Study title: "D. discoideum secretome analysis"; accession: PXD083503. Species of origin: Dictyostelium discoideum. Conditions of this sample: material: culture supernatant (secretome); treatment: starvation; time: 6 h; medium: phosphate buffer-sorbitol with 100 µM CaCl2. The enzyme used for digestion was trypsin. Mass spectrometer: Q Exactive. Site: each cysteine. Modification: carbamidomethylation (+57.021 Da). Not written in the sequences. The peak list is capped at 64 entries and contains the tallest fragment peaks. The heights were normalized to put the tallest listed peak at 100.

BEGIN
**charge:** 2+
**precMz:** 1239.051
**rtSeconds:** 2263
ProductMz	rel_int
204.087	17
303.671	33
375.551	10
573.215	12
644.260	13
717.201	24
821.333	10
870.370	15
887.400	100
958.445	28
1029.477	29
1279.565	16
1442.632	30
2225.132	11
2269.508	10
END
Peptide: VSCTQGGMTIYSYAAPGCTNNPK (fairly high, 90%)
PTMs: only the fixed ones
Formula: C103H161N29O36S3
Calculated mass: 2476.0821 Da
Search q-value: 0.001
Order taken from the database: V1-M8, T9-I10, S12-Y13, P16-K23
Ion assignments: y8 at 887.400; y9 at 958.445; y10 at 1029.477; y12 at 1279.565; y13 at 1442.632; b8 at 821.333; y8-NH3 at 870.370